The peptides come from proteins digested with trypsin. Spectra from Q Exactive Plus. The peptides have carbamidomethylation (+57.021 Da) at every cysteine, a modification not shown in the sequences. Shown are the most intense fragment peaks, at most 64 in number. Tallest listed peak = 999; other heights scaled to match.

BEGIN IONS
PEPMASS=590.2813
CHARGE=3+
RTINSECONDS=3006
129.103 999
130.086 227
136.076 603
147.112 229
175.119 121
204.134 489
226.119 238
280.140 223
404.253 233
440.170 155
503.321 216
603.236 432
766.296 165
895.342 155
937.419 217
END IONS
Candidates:
  AAHCYYEENKVSLGK: 0.99
Mods: only the fixed ones | Formula: C77H117N21O25S | Monoisotopic mass: 1767.8250 Da | Error: -1.7 ppm | Intensity explained: 88% | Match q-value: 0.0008 | Cleavage: one end was not made by the enzyme
Peak annotations: y1 147.112, y2 204.134, y4 404.253, y5 503.321, b3 280.140, b4 440.170, b5 603.236, b6 766.296, b7 895.342, y1-H2O 129.103, y1-NH3 130.086, Y immonium 136.076